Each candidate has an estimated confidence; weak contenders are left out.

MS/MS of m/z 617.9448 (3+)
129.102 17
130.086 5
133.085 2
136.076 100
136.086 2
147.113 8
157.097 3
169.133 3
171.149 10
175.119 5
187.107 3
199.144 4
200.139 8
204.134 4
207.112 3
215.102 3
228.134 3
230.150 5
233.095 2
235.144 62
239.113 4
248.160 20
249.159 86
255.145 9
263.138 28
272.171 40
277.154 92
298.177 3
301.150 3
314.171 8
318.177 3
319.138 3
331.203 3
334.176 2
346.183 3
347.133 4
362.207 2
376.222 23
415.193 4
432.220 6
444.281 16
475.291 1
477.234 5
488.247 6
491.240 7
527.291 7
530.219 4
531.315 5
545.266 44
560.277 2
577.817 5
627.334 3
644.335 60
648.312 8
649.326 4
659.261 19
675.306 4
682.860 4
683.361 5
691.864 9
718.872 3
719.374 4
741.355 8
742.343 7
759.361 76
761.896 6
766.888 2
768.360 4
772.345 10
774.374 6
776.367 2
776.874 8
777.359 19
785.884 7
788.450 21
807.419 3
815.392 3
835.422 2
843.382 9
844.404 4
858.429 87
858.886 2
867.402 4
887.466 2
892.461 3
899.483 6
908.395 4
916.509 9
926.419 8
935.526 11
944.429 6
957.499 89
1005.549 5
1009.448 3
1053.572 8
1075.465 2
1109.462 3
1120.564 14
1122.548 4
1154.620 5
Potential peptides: {"EREDEIATMECINNGK": "99%"}
Modifications: none
Matched intensity: 11%
Bond coverage: 12 of 15
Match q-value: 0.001
Precursor neutral mass: 1850.813 Da
Fragment ions: y1-H2O 129.102, y1-NH3 130.086, y1 147.113, y2-NH3 187.107, y2 204.134, y3-NH3 301.150, y3 318.177, b3 415.193, y4 432.220, b4 530.219, y6 648.312, b5 659.261, b6 772.345, y7 777.359, a7 815.392, b7 843.382, y8 908.395, b8-H2O 926.419, b8 944.429, y9 1009.448, b9 1075.465

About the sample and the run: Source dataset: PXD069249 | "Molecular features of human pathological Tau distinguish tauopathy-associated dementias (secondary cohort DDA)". The sample was sourced from Homo sapiens. Sample details: material: brain tissue, Brodmann area 39; extract: sarkosyl-insoluble fraction; clinical group: progressive supranuclear palsy. Cleaved with trypsin. Fragmentation: HCD; instrument: Q Exactive HF.